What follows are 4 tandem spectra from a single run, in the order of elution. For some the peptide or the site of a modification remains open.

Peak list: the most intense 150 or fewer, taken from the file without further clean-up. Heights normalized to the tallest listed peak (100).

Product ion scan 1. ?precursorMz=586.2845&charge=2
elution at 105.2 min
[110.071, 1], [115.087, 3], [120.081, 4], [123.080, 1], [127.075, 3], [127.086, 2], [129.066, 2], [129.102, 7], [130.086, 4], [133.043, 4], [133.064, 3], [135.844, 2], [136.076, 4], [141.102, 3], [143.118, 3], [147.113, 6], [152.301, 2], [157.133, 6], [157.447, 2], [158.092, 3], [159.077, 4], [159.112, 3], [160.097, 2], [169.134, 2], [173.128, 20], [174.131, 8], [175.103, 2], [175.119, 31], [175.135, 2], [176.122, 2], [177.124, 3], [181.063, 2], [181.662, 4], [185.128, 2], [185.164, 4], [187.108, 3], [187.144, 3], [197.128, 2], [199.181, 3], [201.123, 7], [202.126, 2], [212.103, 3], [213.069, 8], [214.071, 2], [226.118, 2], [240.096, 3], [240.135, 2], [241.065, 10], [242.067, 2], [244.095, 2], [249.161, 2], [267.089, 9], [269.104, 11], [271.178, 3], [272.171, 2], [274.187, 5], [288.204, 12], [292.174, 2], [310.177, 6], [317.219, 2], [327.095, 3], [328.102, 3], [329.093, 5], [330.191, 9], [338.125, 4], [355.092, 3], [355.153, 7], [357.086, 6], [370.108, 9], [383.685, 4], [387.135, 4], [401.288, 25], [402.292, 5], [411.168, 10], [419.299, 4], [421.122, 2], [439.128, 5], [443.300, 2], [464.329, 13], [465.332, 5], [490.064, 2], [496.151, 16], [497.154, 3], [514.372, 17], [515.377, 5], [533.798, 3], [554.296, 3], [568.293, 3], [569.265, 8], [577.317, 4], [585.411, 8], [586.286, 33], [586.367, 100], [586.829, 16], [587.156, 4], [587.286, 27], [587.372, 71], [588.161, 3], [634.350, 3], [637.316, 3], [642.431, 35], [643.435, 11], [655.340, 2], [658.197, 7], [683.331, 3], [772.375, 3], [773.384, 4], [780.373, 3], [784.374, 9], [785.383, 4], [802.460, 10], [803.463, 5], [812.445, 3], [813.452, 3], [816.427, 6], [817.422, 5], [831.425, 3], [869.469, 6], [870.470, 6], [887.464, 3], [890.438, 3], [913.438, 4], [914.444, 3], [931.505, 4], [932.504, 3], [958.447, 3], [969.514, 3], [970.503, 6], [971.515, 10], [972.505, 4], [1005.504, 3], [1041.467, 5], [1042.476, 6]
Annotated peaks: 175.12 (y1 +R) | 288.20 (y2 +L) | 401.29 (y3 +L) | 514.37 (y4 +I) | 642.43 (y6 +GA) | 802.46 (y7 +C[+57.0215]) | 931.51 (y8 +E) | 241.07 (b2 +C[+39.9949]P) | 370.11 (b3 +E) | 658.20 (b6 +C[+57.0215]GA) | 158.09 (y1-NH3) | 271.18 (y2-NH3) | 213.07 (a2) | 586.29 (p++) | 387.14 (PEC[+57.0215] internal) | 133.04 (Imm-C(cam)) | 176.12 (y1 isotope) | 214.07 (a2 isotope) | 242.07 (b2 isotope) | 402.29 (y3 isotope) | 515.38 (y4 isotope) | 643.44 (y6 isotope) | 803.46 (y7 isotope) | 932.50 (y8 isotope)
Putative peptide: C[+39.9949]PEC[+57.0215]GAILLR [likely, 75%]

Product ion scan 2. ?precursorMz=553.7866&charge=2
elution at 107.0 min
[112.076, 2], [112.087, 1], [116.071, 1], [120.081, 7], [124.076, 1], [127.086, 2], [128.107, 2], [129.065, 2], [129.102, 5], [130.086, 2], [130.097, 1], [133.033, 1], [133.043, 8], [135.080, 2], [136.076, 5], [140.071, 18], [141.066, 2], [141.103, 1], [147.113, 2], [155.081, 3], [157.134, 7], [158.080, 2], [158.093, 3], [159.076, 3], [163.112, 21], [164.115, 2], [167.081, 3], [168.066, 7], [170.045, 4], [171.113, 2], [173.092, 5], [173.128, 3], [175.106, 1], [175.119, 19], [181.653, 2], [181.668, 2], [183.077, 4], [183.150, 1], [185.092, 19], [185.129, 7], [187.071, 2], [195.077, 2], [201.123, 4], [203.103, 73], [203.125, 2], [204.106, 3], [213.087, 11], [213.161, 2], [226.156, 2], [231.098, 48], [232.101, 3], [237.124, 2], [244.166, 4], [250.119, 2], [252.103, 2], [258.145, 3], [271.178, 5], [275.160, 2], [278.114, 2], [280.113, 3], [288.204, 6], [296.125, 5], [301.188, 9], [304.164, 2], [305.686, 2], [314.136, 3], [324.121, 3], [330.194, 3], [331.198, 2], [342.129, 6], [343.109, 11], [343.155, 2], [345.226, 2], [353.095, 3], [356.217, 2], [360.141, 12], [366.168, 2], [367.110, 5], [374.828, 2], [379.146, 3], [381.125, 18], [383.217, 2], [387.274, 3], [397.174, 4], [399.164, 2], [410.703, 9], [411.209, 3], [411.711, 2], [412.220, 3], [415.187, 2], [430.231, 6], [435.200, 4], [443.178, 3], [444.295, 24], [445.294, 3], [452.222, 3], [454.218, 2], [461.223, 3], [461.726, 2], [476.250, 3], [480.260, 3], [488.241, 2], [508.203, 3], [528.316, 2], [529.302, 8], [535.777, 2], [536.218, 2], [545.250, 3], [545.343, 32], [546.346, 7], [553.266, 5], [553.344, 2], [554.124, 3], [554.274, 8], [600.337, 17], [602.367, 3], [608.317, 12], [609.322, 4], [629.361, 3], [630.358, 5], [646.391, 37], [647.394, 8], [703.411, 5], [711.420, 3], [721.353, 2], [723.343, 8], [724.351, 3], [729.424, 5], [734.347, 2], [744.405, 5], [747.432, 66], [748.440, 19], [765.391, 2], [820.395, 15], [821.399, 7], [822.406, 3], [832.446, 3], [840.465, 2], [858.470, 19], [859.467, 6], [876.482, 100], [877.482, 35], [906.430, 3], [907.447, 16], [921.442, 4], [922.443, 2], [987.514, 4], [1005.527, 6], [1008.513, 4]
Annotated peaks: 175.12 (y1 +R) | 288.20 (y2 +L) | 387.27 (y3 +V) | 444.30 (y4 +G) | 545.34 (y5 +T) | 646.39 (y6 +T) | 747.43 (y7 +T) | 876.48 (y8 +E) | 1005.53 (y9 +E) | 231.10 (b2 +TE) | 360.14 (b3 +E) | 158.09 (y1-NH3) | 271.18 (y2-NH3) | 528.32 (y5-NH3) | 629.36 (y6-NH3) | 729.42 (y7-H2O) | 858.47 (y8-H2O) | 430.23 (y8-NH3++) | 987.51 (y9-H2O) | 213.09 (b2-H2O) | 342.13 (b3-H2O) | 443.18 (b4-H2O) | 203.10 (a2) | 141.07 (TG-H2O internal) | 159.08 (TG internal) | 213.16 (VL internal) | 258.15 (TGV internal) | 112.09 (Imm-R-NH3) | 204.11 (a2 isotope) | 232.10 (b2 isotope) | 445.29 (y4 isotope) | 546.35 (y5 isotope) | 647.39 (y6 isotope) | 748.44 (y7 isotope) | 859.47 (y8-H2O isotope) | 877.48 (y8 isotope)
Putative peptide: TEETTTGVLR [confident, 99%]
Mods: none
Molecular formula: C45H79N13O19
Theoretical neutral mass: 1105.5615 Da
Termini: one end was not made by the enzyme

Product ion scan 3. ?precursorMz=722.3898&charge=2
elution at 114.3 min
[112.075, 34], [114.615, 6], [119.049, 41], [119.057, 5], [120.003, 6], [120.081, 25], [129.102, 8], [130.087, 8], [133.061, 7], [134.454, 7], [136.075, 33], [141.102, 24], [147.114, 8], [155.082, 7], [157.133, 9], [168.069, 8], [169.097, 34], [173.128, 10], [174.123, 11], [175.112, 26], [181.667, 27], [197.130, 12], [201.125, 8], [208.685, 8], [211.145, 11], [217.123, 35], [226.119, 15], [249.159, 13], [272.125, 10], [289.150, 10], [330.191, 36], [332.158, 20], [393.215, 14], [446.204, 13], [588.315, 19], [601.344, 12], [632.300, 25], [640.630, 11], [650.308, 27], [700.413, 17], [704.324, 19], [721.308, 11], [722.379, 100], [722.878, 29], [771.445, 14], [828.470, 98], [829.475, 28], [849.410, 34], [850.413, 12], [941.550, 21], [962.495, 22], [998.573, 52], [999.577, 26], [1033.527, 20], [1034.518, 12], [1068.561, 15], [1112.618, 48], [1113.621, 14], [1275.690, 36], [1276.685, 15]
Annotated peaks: 601.34 (y5) | 700.41 (y6 +V) | 771.45 (y7 +A) | 828.47 (y8 +G) | 941.55 (y9 +L) | 998.57 (y10 +G) | 1112.62 (y11 +N) | 1275.69 (y12 +Y) | 169.10 (b2 +PA) | 332.16 (b3 +Y) | 446.20 (b4 +N) | 141.10 (a2) | 136.08 (Imm-Y) | 829.48 (y8 isotope) | 999.58 (y10 isotope) | 1113.62 (y11 isotope) | 1276.69 (y12 isotope)
Putative peptide: PAYNGLGAVQQVAR [confident, 99%]
Mods: none
Molecular formula: C63H102N20O19
Theoretical neutral mass: 1442.7630 Da

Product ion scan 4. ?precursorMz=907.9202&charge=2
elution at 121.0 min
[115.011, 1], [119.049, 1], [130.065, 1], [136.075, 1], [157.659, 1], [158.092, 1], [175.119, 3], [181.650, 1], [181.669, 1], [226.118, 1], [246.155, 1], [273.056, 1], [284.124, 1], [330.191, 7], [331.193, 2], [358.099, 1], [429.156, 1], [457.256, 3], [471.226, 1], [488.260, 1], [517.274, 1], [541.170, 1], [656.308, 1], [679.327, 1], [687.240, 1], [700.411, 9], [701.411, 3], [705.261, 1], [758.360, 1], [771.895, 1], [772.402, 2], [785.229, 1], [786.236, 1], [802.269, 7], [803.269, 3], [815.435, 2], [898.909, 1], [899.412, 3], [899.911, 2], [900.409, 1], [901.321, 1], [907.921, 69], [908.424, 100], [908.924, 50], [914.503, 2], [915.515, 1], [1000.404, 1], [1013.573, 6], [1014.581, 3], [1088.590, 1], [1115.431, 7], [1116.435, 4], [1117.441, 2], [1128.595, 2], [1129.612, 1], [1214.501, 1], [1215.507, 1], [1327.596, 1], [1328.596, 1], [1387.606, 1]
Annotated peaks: 175.12 (y1 +R) | 246.16 (y2 +A) | 488.26 (y4 +NQ) | 700.41 (y6 +VI) | 815.44 (y7 +D) | 914.50 (y8 +V) | 1013.57 (y9 +V) | 1128.60 (y10 +D) | 771.90 (y13++ +REE) | 273.06 (b2 +C[+39.9949]E) | 429.16 (b3 +R) | 687.24 (b5 +EE) | 802.27 (b6 +D) | 901.32 (b7 +V) | 1000.40 (b8 +V) | 1115.43 (b9 +D) | 1214.50 (b10 +V) | 1327.60 (b11 +I) | 158.09 (y1-NH3) | 471.23 (y4-NH3) | 541.17 (b4-NH3) | 785.23 (b6-NH3) | 898.91 (p-H2O++) | 899.41 (p-NH3++) | 907.92 (p++) | 701.41 (y6 isotope) | 772.40 (y13++ isotope) | 786.24 (b6-NH3 isotope) | 803.27 (b6 isotope) | 899.91 (p-NH3++ isotope) | 900.41 (p-NH3++ 2nd isotope) | 908.42 (p++ isotope) | 908.92 (p++ 2nd isotope) | 1014.58 (y9 isotope) | 1116.44 (b9 isotope) | 1117.44 (b9 2nd isotope) | 1215.51 (b10 isotope) | 1328.60 (b11 isotope)
Putative peptide: C[+39.9949]EREEDVVDVINQAR [likely, 75%]

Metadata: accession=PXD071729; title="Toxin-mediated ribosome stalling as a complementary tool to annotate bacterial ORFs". Source organism: Mycobacterium tuberculosis H37Rv. Enzymatic digestion was performed using trypsin. Instrument: Orbitrap Eclipse.